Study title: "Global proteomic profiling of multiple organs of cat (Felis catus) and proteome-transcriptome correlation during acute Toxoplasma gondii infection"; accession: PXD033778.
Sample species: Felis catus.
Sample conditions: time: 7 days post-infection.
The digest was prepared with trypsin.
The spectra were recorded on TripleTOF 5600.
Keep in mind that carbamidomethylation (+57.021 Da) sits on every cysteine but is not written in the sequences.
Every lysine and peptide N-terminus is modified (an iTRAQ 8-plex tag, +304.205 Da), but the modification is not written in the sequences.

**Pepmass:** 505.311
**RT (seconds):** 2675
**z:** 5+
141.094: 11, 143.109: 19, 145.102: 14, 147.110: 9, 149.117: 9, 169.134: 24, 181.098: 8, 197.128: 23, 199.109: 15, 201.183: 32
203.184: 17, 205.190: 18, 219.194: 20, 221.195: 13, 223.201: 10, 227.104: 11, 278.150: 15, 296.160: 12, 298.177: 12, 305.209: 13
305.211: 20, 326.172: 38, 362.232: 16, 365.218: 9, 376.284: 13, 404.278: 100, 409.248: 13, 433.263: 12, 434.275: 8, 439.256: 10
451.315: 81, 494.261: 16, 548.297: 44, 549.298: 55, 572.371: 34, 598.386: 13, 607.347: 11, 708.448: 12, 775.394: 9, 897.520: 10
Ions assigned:
* 296.160 = internal TPP
* 305.211 = tag ion
* 365.218 = internal PAPV
* 376.284 = a1
* 404.278 = b1
* 451.315 = y1
* 572.371 = b3
* 708.448 = y4
* 897.520 = b6
Rank 1: VPAPVEIPVTPPTLVSGLK [90%]
Modifications: only the fixed ones | Explained intensity: 35% | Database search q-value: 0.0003 | Taxon: Felis catus | Observed mass: 2521.519 Da | Stretches of unproven order: P2-A3, P4-E6, I7-V15, S16-L18